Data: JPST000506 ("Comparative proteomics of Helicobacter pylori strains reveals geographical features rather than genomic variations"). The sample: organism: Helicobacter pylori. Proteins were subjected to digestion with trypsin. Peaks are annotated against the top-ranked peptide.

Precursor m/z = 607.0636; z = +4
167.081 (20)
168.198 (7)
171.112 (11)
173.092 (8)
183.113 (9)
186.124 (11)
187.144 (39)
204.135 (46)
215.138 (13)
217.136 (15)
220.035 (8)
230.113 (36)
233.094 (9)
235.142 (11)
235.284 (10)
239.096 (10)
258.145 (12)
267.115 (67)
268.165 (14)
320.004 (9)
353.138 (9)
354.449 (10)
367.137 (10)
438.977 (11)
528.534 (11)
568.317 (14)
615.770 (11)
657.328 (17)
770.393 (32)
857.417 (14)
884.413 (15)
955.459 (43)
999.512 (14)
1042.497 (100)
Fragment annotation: y10 (1042.497) | y2 (204.135) | y9 (955.459) | int(IT-CO) (187.144) | int(TQ) (230.113) | b7 (770.393) | b6 (657.328) | y8 (884.413) | y5 (568.317) | b9 (999.512) | int(IT) (215.138) | int(KE) (258.145) | int(VA) (171.112) | a2 (186.124) | int(DHN) (367.137) | int(AT) (173.092)
Ranked matches: {"[+57.0215]-VGGKEEITQVATISANSDHNIGK": 0.25, "VGGK[+57.0215]EEITQVATISANSDHNIGK": 0.05}
Neutral mass: 2424.225 Da